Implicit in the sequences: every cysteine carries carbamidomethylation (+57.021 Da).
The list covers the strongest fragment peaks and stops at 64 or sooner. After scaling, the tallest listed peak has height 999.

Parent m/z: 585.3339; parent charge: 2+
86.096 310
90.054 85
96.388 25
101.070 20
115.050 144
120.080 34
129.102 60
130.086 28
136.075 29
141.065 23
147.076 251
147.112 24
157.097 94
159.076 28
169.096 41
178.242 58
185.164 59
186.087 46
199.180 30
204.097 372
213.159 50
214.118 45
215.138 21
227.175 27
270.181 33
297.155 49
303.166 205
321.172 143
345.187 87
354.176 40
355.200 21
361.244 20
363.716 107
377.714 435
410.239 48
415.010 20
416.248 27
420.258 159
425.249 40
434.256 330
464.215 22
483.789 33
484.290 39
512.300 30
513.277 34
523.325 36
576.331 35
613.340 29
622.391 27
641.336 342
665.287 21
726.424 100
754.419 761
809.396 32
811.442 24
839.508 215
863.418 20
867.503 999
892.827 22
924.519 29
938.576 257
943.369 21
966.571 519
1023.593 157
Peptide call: TSRPAQLLVGGA
Conf.: 99%
Modifications: none
Chemical formula: C50H88N16O16
Theoretical neutral mass: 1168.6564 Da
Termini: one end was not made by the enzyme
Residues whose order the peaks leave open: T1-R3, P4-A5
Peak labels:
86.096 310 imm L/I
90.054 85 y1
96.388 25 n/a
101.070 20 imm Q
115.050 144 int(GG)
120.080 34 n/a
129.102 60 int(VG-CO)
130.086 28 n/a
136.075 29 n/a
141.065 23 n/a
147.076 251 y2
147.112 24 n/a
157.097 94 int(VG)
159.076 28 n/a
169.096 41 int(PA)
178.242 58 n/a
185.164 59 int(LV-CO)
186.087 46 y3-H2O
199.180 30 int(LL-CO)
204.097 372 y3
213.159 50 int(LV)
214.118 45 int(VGG)
215.138 21 n/a
227.175 27 int(LL)
270.181 33 int(LVG)
297.155 49 int(PAQ)
303.166 205 y4
321.172 143 b6++
345.187 87 b3
354.176 40 n/a
355.200 21 n/a
361.244 20 n/a
363.716 107 n/a
377.714 435 b7++
410.239 48 int(PAQL)
415.010 20 n/a
416.248 27 y5
420.258 159 n/a
425.249 40 b8-H2O++
434.256 330 b8++
464.215 22 n/a
483.789 33 b9++
484.290 39 b9++ 13C
512.300 30 b10++
513.277 34 b5
523.325 36 int(PAQLL)
576.331 35 precursor-H2O++
613.340 29 a6
622.391 27 int(PAQLLV)
641.336 342 b6
665.287 21 n/a
726.424 100 a7
754.419 761 b7
809.396 32 n/a
811.442 24 n/a
839.508 215 a8
863.418 20 n/a
867.503 999 b8
892.827 22 n/a
924.519 29 n/a
938.576 257 a9
943.369 21 n/a
966.571 519 b9
1023.593 157 b10

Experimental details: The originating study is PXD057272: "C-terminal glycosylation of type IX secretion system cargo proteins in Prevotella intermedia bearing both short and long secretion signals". The sample analysed here came from Prevotella intermedia ATCC 25611 = DSM 20706. The study characterises C-terminal glycosylation and signal cleavage of type IX secretion system cargo proteins in Prevotella intermedia, which carry short or long C-terminal signal domains. Membrane and outer membrane vesicle fractions were partially deglycosylated, separated by SDS-PAGE into gel segments and analysed by LC-MS/MS; culture fluid proteins below 10 kDa were analysed to locate cleavage sites. Sample details: strain: ATCC 25611; medium: brain-heart infusion and tryptic soy broth with hemin, vitamin K and cysteine; time: 24 h growth. Proteins were cut into peptides with trypsin. The instrument in this experiment was Orbitrap Fusion Lumos; ions were fragmented by HCD.